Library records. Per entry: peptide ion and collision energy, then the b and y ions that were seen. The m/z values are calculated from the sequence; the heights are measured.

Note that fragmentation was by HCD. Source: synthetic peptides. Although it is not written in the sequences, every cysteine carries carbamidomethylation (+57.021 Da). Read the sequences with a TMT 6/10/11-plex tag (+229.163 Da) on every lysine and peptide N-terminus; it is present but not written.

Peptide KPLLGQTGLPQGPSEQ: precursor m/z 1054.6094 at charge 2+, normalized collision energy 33
(147.08, 8%) y1
(276.12, 7%) y2
(363.15, 5%) y3
(460.20, 36%) y4
(517.23, 60%) y5
(587.43, 92%) b1
(627.40, 40%) b8²⁺
(645.28, 4%) y6
(683.94, 43%) b9²⁺
(732.47, 2%) b10²⁺
(742.34, 100%) y7
(796.50, 7%) b11²⁺
(797.56, 10%) b3
(825.01, 5%) b12²⁺
(855.42, 3%) y8
(910.65, 14%) b4
(967.67, 5%) b5
(981.57, 2%) b15²⁺
(1095.73, 9%) b6
(1196.78, 5%) b7
(1253.80, 18%) b8
(1366.88, 34%) b9
(1591.99, 3%) b11

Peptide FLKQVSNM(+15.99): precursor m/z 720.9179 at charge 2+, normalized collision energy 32
(166.05, 12%) y1
(280.10, 14%) y2
(367.13, 11%) y3
(377.24, 32%) b1
(488.32, 53%) b4²⁺
(490.32, 18%) b2
(537.86, 83%) b5²⁺
(581.37, 62%) b6²⁺
(638.39, 100%) b7²⁺
(847.58, 10%) b3
(951.51, 5%) y6
(975.64, 12%) b4
(1064.60, 7%) y7
(1074.71, 11%) b5
(1161.74, 5%) b6

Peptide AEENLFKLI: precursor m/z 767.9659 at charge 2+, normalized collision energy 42
(301.21, 47%) b1
(430.25, 52%) b2
(559.29, 48%) b3
(602.44, 35%) y3
(645.88, 46%) b7²⁺
(673.34, 100%) b4
(702.42, 8%) b8²⁺
(749.51, 27%) y4
(786.42, 63%) b5
(862.60, 9%) y5
(933.49, 40%) b6
(976.64, 8%) y6
(1234.72, 5%) y8

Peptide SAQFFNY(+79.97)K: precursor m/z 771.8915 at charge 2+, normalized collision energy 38
(317.20, 66%) b1
(376.28, 47%) y1
(388.24, 67%) b2
(440.71, 2%) y4²⁺
(516.30, 100%) b3
(619.31, 30%) y2
(663.37, 56%) b4
(733.35, 39%) y3
(810.43, 33%) b5
(880.42, 39%) y4
(924.48, 25%) b6
(1027.49, 26%) y5
(1167.51, 6%) b7
(1226.58, 10%) y7

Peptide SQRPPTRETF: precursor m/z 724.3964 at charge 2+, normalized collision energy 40
(166.09, 19%) y1
(267.13, 16%) y2
(317.20, 31%) b1
(445.26, 33%) b2
(448.76, 6%) b6²⁺
(526.81, 37%) b7²⁺
(552.28, 10%) y4
(566.30, 7%) y9²⁺
(591.33, 23%) b8²⁺
(601.36, 61%) b3
(641.86, 22%) b9²⁺
(847.43, 100%) y7
(896.52, 10%) b6

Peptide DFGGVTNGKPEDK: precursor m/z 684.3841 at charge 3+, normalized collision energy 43
(345.20, 84%) b1
(376.28, 100%) y1
(491.30, 25%) y2
(492.27, 11%) b2
(549.29, 20%) b3
(566.34, 6%) y6²⁺
(606.31, 39%) b4
(620.35, 8%) y3
(623.36, 2%) y7²⁺
(667.88, 10%) b9²⁺
(673.89, 3%) y8²⁺
(705.38, 27%) b5
(717.40, 87%) y4
(780.44, 4%) y11²⁺
(806.42, 9%) b6
(838.44, 6%) b12²⁺
(853.98, 3%) y12²⁺
(920.47, 11%) b7
(977.49, 10%) b8
(1245.72, 3%) y7

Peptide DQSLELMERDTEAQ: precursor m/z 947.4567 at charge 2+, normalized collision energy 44
(147.08, 26%) y1
(218.11, 11%) y2
(345.20, 100%) b1
(473.26, 35%) b2
(560.29, 51%) b3
(666.34, 1%) b9²⁺
(673.37, 29%) b4
(719.33, 7%) y6
(723.86, 1%) b10²⁺
(802.41, 66%) b5
(848.37, 1%) y7
(915.50, 18%) b6
(979.41, 2%) y8
(1046.54, 4%) b7
(1092.50, 3%) y9
(1175.58, 2%) b8
(1221.54, 1%) y10
(1334.63, 1%) y11
(1421.66, 2%) y12
(1549.72, 2%) y13

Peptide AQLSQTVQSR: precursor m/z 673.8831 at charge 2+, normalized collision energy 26
(175.12, 53%) y1
(262.15, 10%) y2
(301.21, 91%) b1
(390.21, 23%) y3
(429.27, 57%) b2
(489.28, 19%) y4
(542.35, 67%) b3
(590.33, 22%) y5
(629.38, 20%) b4
(718.38, 20%) y6
(757.44, 41%) b5
(805.42, 67%) y7
(858.49, 32%) b6
(918.50, 56%) y8
(957.56, 80%) b7
(1046.56, 100%) y9
(1085.62, 47%) b8

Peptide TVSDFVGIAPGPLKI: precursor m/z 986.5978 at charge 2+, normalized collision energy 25
(331.22, 5%) b1
(430.29, 8%) b2
(489.36, 8%) y2
(517.32, 3%) b3
(632.35, 37%) b4
(699.50, 6%) y4
(756.52, 5%) y5
(779.41, 15%) b5
(853.57, 100%) y6
(878.48, 32%) b6
(921.05, 43%) b14²⁺
(924.61, 52%) y7
(935.50, 10%) b7
(1037.69, 5%) y8
(1048.59, 48%) b8
(1094.71, 29%) y9
(1119.62, 64%) b9
(1193.78, 7%) y10
(1273.70, 2%) b11
(1340.85, 14%) y11

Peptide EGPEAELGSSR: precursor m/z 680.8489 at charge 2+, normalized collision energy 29
(175.12, 33%) y1
(262.15, 4%) y2
(359.21, 86%) b1
(406.20, 7%) y4
(416.23, 23%) b2
(519.29, 93%) y5
(642.33, 49%) b4
(648.33, 7%) y6
(713.37, 21%) b5
(719.37, 56%) y7
(842.41, 98%) b6
(945.46, 34%) y9
(955.49, 45%) b7
(1002.49, 100%) y10
(1012.51, 20%) b8
(1099.55, 18%) b9
(1186.58, 22%) b10